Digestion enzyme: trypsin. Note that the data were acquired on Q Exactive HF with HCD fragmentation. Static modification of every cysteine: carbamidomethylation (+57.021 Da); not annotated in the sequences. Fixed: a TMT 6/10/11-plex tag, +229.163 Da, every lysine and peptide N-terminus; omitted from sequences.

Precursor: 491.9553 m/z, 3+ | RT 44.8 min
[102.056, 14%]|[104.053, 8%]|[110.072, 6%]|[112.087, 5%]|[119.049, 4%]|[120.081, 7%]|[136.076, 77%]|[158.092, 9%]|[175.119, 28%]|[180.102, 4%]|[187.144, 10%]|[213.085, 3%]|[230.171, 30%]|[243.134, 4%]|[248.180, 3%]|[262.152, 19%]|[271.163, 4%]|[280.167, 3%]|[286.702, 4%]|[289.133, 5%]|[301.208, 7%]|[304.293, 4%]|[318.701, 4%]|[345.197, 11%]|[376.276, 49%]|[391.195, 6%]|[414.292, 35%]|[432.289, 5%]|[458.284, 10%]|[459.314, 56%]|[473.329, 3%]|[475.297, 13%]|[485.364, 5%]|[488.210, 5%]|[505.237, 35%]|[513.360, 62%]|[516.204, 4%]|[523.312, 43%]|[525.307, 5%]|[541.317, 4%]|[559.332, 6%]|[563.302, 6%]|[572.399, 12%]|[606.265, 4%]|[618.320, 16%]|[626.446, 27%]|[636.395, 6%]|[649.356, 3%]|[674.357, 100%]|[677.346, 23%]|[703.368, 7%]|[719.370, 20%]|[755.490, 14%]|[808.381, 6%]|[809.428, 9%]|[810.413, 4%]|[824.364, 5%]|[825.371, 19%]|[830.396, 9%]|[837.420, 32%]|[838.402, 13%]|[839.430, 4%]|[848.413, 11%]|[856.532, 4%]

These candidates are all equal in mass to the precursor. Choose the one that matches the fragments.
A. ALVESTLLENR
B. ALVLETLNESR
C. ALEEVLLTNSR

ALVLETLNESR, option B. The counts of b and y ions that match are 4 for A, 13 for B and 4 for C.

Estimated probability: 0.99
Assignments: immonium E (102.06), immonium R-NH3 (112.09), y1-NH3 (158.09), y1 (175.12), cleaved tag (230.17), y2 (262.15), b1 (301.21), y3 (391.20), b2 (414.29), a3 (485.36), y4-NH3 (488.21), y4 (505.24), b3 (513.36), y5 (618.32), b4 (626.45), y6 (719.37), b5 (755.49), y7-H2O (830.40), y7 (848.41), b6 (856.53)